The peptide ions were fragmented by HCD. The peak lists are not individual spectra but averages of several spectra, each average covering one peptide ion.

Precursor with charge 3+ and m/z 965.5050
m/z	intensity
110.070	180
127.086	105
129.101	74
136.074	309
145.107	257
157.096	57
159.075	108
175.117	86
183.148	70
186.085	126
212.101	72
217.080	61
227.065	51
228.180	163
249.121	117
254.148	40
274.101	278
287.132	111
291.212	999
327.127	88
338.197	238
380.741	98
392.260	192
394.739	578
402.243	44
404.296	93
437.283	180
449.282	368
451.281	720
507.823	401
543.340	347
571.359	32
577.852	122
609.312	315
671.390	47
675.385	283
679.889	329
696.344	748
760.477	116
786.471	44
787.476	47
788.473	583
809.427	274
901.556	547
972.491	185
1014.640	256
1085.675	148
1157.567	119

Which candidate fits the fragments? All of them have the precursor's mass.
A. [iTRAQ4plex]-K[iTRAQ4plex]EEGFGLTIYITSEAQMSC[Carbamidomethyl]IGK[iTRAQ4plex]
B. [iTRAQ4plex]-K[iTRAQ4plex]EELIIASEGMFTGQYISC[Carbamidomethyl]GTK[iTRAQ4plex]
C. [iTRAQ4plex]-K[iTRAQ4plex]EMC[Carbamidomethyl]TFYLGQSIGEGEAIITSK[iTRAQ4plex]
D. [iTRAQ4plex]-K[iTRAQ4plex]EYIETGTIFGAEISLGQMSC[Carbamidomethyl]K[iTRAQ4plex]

Choose B, [iTRAQ4plex]-K[iTRAQ4plex]EELIIASEGMFTGQYISC[Carbamidomethyl]GTK[iTRAQ4plex]. Count the b and y ions that match: 3 for A, 19 for B, 1 for C and 2 for D.

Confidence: 99%
Annotated peaks:
y_1 291.212
y_2 392.260
y_3 449.282
y_4 609.312
y_5 696.344
y_6 809.427
y_7 972.491
y_9 1157.567
b_3 675.385
b_3++ 338.197
b_4 788.473
b_4++ 394.739
b_5 901.556
b_5++ 451.281
b_6 1014.640
b_6++ 507.823
b_7 1085.675
b_7++ 543.340
b_10++ 679.889
b_8-H2O++ 577.852
a_4 760.477
AS internal 159.075
GQ internal 186.085
SE internal 217.080
FT internal 249.121
SEG internal 274.101
TGQ internal 287.132
Y immonium 136.074
intact tag 145.107